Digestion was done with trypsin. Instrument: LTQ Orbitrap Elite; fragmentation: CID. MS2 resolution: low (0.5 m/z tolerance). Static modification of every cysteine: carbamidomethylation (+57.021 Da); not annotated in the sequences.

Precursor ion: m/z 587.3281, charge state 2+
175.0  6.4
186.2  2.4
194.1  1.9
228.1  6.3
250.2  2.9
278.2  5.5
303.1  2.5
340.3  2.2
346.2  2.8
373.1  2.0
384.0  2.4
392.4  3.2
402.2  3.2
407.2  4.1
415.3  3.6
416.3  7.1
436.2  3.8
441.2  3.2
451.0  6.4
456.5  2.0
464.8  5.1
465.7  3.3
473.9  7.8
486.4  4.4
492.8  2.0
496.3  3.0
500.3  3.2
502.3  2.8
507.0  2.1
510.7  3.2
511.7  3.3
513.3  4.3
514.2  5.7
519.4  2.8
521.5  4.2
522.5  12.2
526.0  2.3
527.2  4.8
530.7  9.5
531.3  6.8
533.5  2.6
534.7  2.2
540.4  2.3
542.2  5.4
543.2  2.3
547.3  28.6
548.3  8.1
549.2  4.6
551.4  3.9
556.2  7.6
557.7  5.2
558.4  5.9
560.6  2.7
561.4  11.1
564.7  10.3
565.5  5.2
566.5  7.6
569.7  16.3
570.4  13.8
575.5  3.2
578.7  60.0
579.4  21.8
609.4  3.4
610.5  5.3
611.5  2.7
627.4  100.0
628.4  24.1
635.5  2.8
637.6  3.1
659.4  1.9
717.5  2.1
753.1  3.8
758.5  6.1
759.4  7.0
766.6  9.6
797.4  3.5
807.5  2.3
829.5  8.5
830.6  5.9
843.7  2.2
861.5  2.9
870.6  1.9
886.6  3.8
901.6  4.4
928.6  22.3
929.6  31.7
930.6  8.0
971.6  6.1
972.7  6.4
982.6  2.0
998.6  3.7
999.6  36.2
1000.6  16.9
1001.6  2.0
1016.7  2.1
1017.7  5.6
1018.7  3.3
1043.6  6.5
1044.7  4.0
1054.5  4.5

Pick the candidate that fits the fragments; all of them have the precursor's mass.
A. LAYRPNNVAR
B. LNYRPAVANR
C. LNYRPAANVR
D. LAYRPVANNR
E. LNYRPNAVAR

Selected: E, LNYRPNAVAR. Matched b and y fragment ions: 8 for A, 9 for B, 10 for C, 5 for D and 15 for E.

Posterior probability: 99%
Matched peaks:
- y4, 416.3
- y6, 627.4
- b4, 547.3
- b6, 758.5
- b7, 829.5
- b8, 928.6
- b9, 999.6
- y7-NH3, 766.6
- y8-NH3, 929.6
- b9-NH3, 982.6
- a4, 519.4
- prec-H2O++, 578.7
- b4 iso1, 548.3
- y6 iso1, 628.4
- y8-NH3 iso1, 930.6
- b9 iso1, 1000.6